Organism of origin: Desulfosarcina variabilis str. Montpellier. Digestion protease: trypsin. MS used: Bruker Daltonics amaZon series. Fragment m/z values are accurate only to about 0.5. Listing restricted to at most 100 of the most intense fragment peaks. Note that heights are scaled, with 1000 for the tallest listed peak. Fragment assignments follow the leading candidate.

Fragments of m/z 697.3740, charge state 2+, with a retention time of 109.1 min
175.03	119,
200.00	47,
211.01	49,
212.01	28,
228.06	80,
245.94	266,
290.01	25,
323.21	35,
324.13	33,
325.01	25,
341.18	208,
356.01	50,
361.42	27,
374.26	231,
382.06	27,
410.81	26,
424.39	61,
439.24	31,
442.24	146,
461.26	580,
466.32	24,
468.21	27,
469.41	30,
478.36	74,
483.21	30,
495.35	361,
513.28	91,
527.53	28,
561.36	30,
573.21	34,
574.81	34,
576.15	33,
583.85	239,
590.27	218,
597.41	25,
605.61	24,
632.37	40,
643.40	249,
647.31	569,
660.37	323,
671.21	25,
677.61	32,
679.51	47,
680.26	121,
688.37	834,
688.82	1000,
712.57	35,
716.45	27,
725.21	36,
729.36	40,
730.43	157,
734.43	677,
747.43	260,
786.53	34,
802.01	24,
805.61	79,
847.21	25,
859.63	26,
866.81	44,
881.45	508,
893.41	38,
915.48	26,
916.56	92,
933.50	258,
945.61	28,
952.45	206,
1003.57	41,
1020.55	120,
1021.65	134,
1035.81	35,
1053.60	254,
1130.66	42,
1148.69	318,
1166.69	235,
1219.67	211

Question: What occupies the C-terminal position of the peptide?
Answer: Arginine (R).

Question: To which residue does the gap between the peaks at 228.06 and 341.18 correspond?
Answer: For a gap of 113.12, the match is leucine or isoleucine (L/I), with residue mass 113.08.

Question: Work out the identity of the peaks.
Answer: 175.03 = y1 +R | 374.26 = y3 +QA | 461.26 = y4 +S | 590.27 = y5 +E | 647.31 = y6 +G | 734.43 = y7 +S | 881.45 = y8 +F | 952.45 = y9 +A | 1053.60 = y10 +T | 1166.69 = y11 +L | 583.85 = y11++ | 228.06 = b2 +NI | 341.18 = b3 +L | 442.24 = b4 +T | 513.28 = b5 +A | 660.37 = b6 +F | 747.43 = b7 +S | 933.50 = b9 +GE | 1020.55 = b10 +S | 1148.69 = b11 +Q | 1219.67 = b12 +A | 573.21 = y5-NH3 | 716.45 = y7-H2O | 323.21 = b3-H2O | 424.39 = b4-H2O | 495.35 = b5-H2O | 643.40 = b6-NH3 | 729.36 = b7-H2O | 730.43 = b7-NH3 | 786.53 = b8-H2O | 915.48 = b9-H2O | 916.56 = b9-NH3 | 1003.57 = b10-NH3 | 1130.66 = b11-H2O | 632.37 = a6 | 688.82 = p-H2O++

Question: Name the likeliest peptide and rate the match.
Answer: NILTAFSGESQAR (prob. 99%)

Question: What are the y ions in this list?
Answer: y1, y3, y4, y5, y6, y7, y8, y9, y10 and y11.

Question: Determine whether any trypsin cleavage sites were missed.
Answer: No.

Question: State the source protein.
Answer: Rubrerythrin (rbr_2, A0A5K7ZWR3, Desulfosarcina ovata), residues 12 to 24 (shared; other genes: 1).

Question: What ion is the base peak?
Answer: The peak at m/z 688.82 is p-H2O++: the whole peptide after loss of water.